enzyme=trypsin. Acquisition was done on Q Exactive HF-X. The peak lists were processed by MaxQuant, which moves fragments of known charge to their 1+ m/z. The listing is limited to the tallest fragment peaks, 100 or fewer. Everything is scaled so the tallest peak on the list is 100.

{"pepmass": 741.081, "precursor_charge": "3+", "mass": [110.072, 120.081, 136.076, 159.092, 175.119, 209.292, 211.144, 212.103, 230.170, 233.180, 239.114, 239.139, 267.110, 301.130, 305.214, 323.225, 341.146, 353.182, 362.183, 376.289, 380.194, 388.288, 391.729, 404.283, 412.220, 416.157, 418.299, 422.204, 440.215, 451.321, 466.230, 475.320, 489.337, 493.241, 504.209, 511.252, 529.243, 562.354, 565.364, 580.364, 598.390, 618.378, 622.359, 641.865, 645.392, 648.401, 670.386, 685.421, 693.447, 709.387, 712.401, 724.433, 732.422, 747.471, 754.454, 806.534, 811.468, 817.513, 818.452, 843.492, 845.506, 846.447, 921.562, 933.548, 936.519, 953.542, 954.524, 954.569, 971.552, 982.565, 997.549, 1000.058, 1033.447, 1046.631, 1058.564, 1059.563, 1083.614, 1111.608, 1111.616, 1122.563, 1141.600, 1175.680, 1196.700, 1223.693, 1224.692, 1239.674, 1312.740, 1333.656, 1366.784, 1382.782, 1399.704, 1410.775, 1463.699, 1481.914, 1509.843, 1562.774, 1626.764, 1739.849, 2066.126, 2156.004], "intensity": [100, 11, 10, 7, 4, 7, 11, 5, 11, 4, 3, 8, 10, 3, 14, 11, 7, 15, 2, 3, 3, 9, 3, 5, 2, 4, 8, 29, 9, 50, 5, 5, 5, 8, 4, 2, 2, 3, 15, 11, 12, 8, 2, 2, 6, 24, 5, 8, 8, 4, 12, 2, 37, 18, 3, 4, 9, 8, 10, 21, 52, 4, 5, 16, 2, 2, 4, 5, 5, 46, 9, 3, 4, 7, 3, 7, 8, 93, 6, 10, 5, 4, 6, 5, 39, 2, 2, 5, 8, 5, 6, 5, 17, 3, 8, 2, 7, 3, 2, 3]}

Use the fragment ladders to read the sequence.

The precursor has m/z 741.081 and charge 3+, which gives a neutral mass of 2220.221 Da.

y-ion ladder, read starting at the C-terminus, from H2O plus a proton (19.018):
y1 451.321: +432.303 = K(+304.21)
y2 565.364: +114.043 = N
y3 712.401: +147.037 = M(+15.99)
y4 811.468: +99.067 = V
y5 997.549: +186.081 = W
y7 1239.674: +242.125 = possibly E + L/I
Mass difference, last y ion to MH+: 981.55 = an unresolved gap

b series, N-terminal end first, starting from the mass of a proton (1.007):
b1 418.299: +417.292 = L/I with the terminal +304.21
b2 489.337: +71.038 = A
b3 618.378: +129.041 = E
b4 732.422: +114.044 = N
b5 845.506: +113.084 = L/I
b6 982.565: +137.059 = H
b7 1111.608: +129.043 = E
b8 1224.692: +113.084 = L/I
b9 1410.775: +186.083 = W
b10 1509.843: +99.068 = V
Interval from the last b ion to the full peptide (MH+ less H2O): 693.37 = an unresolved gap

It matches (tmtpro)-LAENIHELWVM(ox)NK(tmtpro), which is 2220.222 Da by calculation. These steps cannot tell L from I.

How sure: 99%
Annotated peaks: 110.07 is imm(H), 159.09 is imm(W), 239.11 is HE-CO internal, 267.11 is HE internal, 305.21 is cleaved tag, 362.18 is IHE-H2O internal, 380.19 is IHE internal, 418.30 is b(1), 451.32 is y(1), 489.34 is b(2), 565.36 is y(2), 618.38 is b(3), 648.40 is y(3)-CH4SO, 712.40 is y(3), 732.42 is b(4), 747.47 is y(4)-CH4SO, 811.47 is y(4), 817.51 is a(5), 845.51 is b(5), 933.55 is y(5)-CH4SO, 954.57 is a(6), 982.57 is b(6), 997.55 is y(5), 1046.63 is y(6)-CH4SO, 1083.61 is a(7), 1111.61 is b(7), 1175.68 is y(7)-CH4SO, 1196.70 is a(8), 1224.69 is b(8), 1239.67 is y(7), 1312.74 is y(8)-CH4SO, 1382.78 is a(9), 1410.78 is b(9), 1509.84 is b(10)